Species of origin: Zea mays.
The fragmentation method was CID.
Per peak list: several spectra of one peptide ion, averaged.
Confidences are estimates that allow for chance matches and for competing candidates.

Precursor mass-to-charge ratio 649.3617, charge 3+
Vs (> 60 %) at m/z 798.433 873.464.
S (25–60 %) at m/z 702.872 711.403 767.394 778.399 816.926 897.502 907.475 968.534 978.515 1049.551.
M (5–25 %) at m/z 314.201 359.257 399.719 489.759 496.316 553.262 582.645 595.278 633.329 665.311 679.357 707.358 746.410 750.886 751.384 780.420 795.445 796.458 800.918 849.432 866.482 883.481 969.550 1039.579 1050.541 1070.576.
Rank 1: TVIVEHDLAAVSQSHIVK 99%
Mods: none
Elemental formula: C86H144N24O27
Monoisotopic mass: 1945.0633 Da
Intensity explained: 72%
Residues whose order the peaks leave open: T1-V2, D7-L8, Q13-S14, I16-K18
Marked peaks: y3 +IVK 359.257 | y4 +H 496.316 | y6 +QS 711.403 | y7 +S 798.433 | y7++ 399.719 | y8 +V 897.502 | y9 +A 968.534 | y10 +A 1039.579 | y13++ +HDL 702.872 | y14++ +E 767.394 | y15++ +V 816.926 | y16++ +I 873.464 | y16+++ 582.645 | b3 +TVI 314.201 | b6 +VEH 679.357 | b8 +DL 907.475 | b9 +A 978.515 | b9++ 489.759 | b10 +A 1049.551 | y7-H2O 780.420 | y9 iso1 969.550 | b10 iso1 1050.541